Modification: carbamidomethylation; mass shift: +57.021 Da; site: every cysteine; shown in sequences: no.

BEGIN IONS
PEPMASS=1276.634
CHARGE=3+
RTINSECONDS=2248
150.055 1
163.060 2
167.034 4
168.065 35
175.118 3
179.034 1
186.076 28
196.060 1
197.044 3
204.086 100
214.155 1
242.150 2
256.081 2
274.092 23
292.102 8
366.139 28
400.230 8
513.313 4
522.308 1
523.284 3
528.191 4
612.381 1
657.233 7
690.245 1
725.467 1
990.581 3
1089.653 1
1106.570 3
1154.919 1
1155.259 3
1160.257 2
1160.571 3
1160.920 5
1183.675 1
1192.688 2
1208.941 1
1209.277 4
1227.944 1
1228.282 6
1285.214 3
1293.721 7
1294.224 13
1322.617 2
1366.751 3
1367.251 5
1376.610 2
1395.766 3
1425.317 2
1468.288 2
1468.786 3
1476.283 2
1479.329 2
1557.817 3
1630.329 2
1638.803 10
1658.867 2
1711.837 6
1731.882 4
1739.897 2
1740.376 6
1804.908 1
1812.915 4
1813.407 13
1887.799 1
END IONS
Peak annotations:
mz,ion
168.065,oxonium HexNAc-2H2O
175.118,y1
186.076,oxonium HexNAc-H2O
204.086,oxonium HexNAc
214.155,a2
242.150,b2
366.139,oxonium HexHexNAc
400.230,y4
513.313,y5
522.308,b5-H2O
523.284,b5-NH3
528.191,oxonium Hex2HexNAc
612.381,y6
725.467,y7
990.581,y10
1089.653,y11
1293.721,Y1++
1294.224,Y1++ isotope
1366.751,Y1+Fuc++
1367.251,Y1+Fuc++ isotope
1468.288,Y2+Fuc++
1468.786,Y2+Fuc++ isotope
1476.283,Y3++
Possible peptides:
1. QLINALQINNTAVGHALVLPAGR plus an N-glycan near 1445 Da; its composition is open | probable, 90%
Observed mass: 3826.880 Da

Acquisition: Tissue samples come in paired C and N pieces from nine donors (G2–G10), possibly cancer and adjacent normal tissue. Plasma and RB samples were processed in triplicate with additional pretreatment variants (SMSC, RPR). Proteolysis was carried out with trypsin. Fragmentation type: HCD.